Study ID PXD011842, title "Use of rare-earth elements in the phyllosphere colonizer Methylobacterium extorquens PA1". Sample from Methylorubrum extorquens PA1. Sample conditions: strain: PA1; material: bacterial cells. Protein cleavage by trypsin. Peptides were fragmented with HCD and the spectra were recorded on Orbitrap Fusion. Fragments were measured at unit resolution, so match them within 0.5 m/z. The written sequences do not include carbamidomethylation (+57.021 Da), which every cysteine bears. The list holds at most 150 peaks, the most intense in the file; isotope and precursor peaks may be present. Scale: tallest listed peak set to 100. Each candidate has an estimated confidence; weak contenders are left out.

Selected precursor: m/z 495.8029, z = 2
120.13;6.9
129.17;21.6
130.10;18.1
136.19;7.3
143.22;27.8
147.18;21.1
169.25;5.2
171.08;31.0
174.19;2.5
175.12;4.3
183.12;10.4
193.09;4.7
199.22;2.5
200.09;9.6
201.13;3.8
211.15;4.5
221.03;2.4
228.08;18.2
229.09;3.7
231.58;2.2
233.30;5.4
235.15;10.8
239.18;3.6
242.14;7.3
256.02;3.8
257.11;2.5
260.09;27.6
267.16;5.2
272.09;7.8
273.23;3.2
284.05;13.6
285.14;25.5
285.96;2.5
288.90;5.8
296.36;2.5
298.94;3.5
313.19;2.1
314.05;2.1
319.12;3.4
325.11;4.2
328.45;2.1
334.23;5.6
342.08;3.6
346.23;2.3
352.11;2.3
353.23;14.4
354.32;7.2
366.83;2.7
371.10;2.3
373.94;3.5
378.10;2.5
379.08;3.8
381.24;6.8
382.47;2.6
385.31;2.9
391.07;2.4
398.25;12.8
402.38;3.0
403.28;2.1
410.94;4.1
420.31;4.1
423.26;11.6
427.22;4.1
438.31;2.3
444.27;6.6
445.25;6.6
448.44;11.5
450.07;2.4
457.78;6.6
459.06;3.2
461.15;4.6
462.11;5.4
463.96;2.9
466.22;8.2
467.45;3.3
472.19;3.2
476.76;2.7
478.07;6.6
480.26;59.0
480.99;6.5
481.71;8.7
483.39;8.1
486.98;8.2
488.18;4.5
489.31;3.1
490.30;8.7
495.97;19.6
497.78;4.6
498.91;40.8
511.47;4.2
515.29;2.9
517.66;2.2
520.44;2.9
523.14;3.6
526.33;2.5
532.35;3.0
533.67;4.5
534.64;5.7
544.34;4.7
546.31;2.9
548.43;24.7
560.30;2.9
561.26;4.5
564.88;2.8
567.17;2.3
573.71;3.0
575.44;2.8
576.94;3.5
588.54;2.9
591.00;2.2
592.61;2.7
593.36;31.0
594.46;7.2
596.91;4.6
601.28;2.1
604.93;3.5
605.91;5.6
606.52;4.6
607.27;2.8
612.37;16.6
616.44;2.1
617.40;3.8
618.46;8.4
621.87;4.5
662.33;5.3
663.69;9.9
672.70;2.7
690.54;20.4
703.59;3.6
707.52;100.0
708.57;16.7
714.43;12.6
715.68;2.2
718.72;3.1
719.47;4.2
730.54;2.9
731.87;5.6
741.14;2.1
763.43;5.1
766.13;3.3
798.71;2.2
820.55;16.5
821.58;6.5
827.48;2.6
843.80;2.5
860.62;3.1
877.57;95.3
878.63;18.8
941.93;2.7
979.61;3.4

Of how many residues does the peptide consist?
A total of 9 residues.

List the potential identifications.
LGINIGYLK (prob. 99%)

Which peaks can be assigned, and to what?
[(129.17, "y1-H2O"), (143.22, "a2"), (147.18, "y1"), (171.08, "b2"), (260.09, "y2"), (284.05, "b3"), (398.25, "b4"), (423.26, "y3"), (480.26, "y4"), (486.98, "p-H2O(2+)"), (593.36, "y5"), (594.46, "y5+i"), (707.52, "y6"), (708.57, "y6+i"), (714.43, "b7-NH3"), (820.55, "y7"), (821.58, "y7+i"), (877.57, "y8"), (878.63, "y8+i")]

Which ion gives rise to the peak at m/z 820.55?
The peak at m/z 820.55 is y7: the last 7 residues (INIGYLK), charge 1+.

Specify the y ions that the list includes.
y1, y2, y3, y4, y5, y6, y7 and y8.